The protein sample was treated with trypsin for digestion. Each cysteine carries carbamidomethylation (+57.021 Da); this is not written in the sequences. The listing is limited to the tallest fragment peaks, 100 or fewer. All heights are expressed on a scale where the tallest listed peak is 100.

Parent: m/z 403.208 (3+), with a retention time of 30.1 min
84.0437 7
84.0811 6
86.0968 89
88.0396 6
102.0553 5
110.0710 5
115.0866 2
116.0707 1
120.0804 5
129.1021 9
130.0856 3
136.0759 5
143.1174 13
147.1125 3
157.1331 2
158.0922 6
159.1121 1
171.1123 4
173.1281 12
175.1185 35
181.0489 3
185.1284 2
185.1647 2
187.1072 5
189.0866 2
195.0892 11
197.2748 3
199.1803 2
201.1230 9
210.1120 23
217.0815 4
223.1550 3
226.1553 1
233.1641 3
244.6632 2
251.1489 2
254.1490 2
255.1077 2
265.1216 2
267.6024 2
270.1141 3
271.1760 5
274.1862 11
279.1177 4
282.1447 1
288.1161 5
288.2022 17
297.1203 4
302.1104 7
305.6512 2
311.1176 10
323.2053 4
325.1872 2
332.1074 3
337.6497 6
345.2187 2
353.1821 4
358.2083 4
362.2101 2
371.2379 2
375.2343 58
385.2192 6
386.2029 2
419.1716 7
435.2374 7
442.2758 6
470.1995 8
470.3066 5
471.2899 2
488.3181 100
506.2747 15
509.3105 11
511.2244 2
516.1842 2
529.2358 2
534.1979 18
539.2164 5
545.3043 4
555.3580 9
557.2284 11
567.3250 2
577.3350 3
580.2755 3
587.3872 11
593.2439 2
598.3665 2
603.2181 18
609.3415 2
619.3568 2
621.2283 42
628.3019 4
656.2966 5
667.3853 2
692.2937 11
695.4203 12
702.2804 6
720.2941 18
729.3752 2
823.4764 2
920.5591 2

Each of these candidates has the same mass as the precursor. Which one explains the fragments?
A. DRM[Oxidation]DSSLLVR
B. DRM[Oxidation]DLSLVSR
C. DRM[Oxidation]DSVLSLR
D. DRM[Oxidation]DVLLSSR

DRM[Oxidation]DSVLSLR, choice C. Tally of matched b and y ions: 8 for A, 4 for B, 12 for C and 4 for D.

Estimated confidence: 0.99
Matched peaks: {"175.12": "y1", "288.20": "y2", "375.23": "y3", "488.32": "y4", "244.66": "y4^2+", "587.39": "y5", "419.17": "b3", "534.20": "b4", "267.60": "b4^2+", "621.23": "b5", "311.12": "b5^2+", "720.29": "b6", "158.09": "y1-NH3", "271.18": "y2-NH3", "358.21": "y3-NH3", "470.31": "y4-H2O", "471.29": "y4-NH3", "255.11": "b2-NH3", "470.20": "b4-CH4SO", "516.18": "b4-H2O", "557.23": "b5-CH4SO", "603.22": "b5-H2O", "302.11": "b5-H2O^2+", "656.30": "b6-CH4SO", "702.28": "b6-H2O", "88.04": "a1", "159.11": "SV-CO internal", "173.13": "LS-CO internal", "187.11": "SV internal", "201.12": "LS internal", "86.10": "imm L/I"}